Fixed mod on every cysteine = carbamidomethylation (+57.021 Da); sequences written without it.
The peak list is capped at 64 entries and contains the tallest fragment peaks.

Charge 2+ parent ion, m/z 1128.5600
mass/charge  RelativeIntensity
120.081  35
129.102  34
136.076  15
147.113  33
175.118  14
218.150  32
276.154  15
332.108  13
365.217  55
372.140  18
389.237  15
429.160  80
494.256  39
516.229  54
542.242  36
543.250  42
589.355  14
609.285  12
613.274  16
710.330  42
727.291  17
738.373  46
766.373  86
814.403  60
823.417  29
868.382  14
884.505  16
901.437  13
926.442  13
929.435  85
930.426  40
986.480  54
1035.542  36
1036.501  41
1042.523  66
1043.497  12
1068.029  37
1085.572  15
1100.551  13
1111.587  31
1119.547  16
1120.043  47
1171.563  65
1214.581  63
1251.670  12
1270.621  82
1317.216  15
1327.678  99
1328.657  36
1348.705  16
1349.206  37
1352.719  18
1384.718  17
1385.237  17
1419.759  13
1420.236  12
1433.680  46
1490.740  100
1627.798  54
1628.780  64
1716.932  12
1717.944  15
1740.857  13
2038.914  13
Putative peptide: AISDELHYLEVYLTDEFAK
Posterior probability: 99%
Modifications: none | Formula: C104H154N22O34 | Calculated monoisotopic mass: 2255.0998 Da | Mass error: +2.5 ppm | Bonds covered: 15 of 18 | Measured neutral mass: 2255.105 Da
Ion assignments:
immonium F 120.081
y(1)-H2O 129.102
immonium Y 136.076
y(1) 147.113
y(2) 218.150
int(SDE) 332.108
y(3) 365.217
y(4) 494.256
b(5) 516.229
y(5) 609.285
y(6) 710.330
a(7) 738.373
b(7) 766.373
y(13)++ 814.403
y(7) 823.417
a(8) 901.437
b(8) 929.435
y(8) 986.480
y(17)++ 1036.501
b(9) 1042.523
parent-H2O++ 1119.547
parent-NH3++ 1120.043
b(10) 1171.563
y(10) 1214.581
b(11) 1270.621
y(11) 1327.678
b(12) 1433.680
y(12) 1490.740
y(13) 1627.798

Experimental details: The sample originates from Homo sapiens. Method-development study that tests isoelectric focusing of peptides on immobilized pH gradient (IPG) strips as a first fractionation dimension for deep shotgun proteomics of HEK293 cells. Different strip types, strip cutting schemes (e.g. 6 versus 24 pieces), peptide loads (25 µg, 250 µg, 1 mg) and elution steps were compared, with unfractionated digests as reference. Experimental condition: run type: fraction series; strain: HEK293; material: cells; fraction: 05. Peptides were fragmented with HCD.